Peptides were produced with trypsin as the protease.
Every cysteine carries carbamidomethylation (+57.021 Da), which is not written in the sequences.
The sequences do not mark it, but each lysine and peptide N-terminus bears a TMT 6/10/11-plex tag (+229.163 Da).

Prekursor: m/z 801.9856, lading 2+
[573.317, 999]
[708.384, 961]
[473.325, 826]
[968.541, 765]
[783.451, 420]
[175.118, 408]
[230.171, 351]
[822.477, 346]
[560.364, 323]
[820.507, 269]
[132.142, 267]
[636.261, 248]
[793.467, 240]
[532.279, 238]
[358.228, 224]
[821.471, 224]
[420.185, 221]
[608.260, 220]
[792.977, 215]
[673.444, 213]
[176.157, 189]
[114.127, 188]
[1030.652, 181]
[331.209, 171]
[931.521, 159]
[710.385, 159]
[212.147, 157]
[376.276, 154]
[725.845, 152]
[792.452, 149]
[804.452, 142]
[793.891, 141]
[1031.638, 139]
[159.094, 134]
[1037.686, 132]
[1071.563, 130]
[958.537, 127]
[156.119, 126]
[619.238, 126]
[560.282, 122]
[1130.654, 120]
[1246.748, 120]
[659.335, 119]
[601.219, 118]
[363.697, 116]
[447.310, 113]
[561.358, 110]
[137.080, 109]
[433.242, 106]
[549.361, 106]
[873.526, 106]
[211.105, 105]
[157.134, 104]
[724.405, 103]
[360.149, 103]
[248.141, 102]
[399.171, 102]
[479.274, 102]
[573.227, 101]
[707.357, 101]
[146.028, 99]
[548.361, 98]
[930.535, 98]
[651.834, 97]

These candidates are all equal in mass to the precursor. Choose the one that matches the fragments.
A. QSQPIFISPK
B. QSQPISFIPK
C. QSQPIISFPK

A. b and y ions that find a matching peak: 11 for A, 8 for B and 8 for C.

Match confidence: very strong
Ions assigned: 376.276 is y1 +K | 473.325 is y2 +P | 560.364 is y3 +S | 673.444 is y4 +I | 820.507 is y5 +F | 1030.652 is y7 +PI | 358.228 is b1 +Q | 573.317 is b3 +SQ | 783.451 is b5 +PI | 930.535 is b6 +F | 1130.654 is b8 +IS | 792.977 is parent-H2O^2 | 793.467 is parent-NH3^2 | 230.171 is tag ion